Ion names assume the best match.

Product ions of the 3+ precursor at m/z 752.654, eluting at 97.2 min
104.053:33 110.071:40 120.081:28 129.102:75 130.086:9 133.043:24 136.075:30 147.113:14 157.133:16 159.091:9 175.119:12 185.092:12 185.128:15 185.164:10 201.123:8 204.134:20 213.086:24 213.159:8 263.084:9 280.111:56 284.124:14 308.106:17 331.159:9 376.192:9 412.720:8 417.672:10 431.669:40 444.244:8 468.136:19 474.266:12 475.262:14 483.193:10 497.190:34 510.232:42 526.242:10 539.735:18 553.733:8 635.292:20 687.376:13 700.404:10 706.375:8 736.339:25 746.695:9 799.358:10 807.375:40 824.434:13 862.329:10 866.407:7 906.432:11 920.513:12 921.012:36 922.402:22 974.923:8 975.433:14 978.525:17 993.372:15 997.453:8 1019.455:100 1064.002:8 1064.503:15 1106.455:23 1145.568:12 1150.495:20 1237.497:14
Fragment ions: [(175.119, "y1"), (376.192, "y3"), (475.262, "y4"), (635.292, "y5"), (736.339, "y6"), (807.375, "y7"), (922.402, "y8"), (1019.455, "y9"), (510.232, "y9++"), (1150.495, "y10"), (974.923, "y17++"), (308.106, "b2"), (468.136, "b3"), (862.329, "b7"), (431.669, "b7++"), (993.372, "b8"), (497.190, "b8++"), (1106.455, "b9"), (553.733, "b9++"), (1237.497, "b10"), (133.043, "a1"), (280.111, "a2"), (185.092, "int. PD-CO"), (201.123, "int. LS"), (213.086, "int. PD"), (284.124, "int. PDA"), (104.053, "imm(M)"), (110.071, "imm(H)"), (120.081, "imm(F)"), (975.433, "y17++ iso1")]
Candidate sequences:
1. C[Carbamidomethyl]FC[Carbamidomethyl]LSGHMLMPDATC[Carbamidomethyl]VNSR	almost certain
Monoisotopic mass: 2254.9414 Da; From protein: Epidermal growth factor-like protein 6 (EGFL6, Q8IUX8); Location: 118-136; Measured neutral mass: 2254.940 Da

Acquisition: The sample was sourced from Homo sapiens. Recorded for this sample: method: strong cation exchange fractionation; extract: strong cation exchange peptide fraction; fraction: SCX fraction X. Peptides were generated by digestion with trypsin. How were the ions fragmented? By HCD.